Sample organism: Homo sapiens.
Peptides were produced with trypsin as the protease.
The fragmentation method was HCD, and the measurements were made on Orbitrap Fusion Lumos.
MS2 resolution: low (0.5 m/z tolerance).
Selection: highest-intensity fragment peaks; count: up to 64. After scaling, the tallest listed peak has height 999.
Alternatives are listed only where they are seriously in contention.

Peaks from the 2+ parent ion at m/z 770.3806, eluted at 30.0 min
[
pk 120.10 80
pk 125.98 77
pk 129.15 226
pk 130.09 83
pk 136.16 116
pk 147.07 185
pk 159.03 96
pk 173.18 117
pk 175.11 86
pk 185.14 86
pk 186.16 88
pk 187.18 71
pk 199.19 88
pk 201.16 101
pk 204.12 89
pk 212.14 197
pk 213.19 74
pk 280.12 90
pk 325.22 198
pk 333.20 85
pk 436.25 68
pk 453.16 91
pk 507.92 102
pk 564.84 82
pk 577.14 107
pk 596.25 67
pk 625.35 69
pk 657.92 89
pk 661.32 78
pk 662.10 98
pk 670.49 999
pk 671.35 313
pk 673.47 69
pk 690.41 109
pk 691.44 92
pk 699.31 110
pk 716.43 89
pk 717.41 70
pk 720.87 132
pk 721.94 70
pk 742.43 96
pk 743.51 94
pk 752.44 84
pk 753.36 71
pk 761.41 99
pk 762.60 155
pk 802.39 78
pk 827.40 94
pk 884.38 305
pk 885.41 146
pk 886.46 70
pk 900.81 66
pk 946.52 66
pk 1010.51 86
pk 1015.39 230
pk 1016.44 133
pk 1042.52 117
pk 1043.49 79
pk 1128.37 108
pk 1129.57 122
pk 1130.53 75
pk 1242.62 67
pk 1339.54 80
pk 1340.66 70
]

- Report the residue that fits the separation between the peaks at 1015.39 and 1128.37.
  Between the peaks lies a gap of 112.98, matching leucine or isoleucine (L/I), for which the residue mass is 113.08.

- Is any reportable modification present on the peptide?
  Modifications to report: none.

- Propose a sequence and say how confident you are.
  VTPNLMGHLCGNQR
Confidence in the match: very strong

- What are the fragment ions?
  175.11  y1
577.14  y5
690.41  y6
827.40  y7
884.38  y8
1015.39  y9
1128.37  y10
564.84  y10++
1242.62  y11
1339.54  y12
670.49  y12++
720.87  y13++
201.16  b2
280.12  b3-H2O
946.52  b9-NH3
173.18  a2
761.41  parent-H2O++
885.41  y8 isotope
1016.44  y9 isotope
1340.66  y12 isotope

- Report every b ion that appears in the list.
  b2.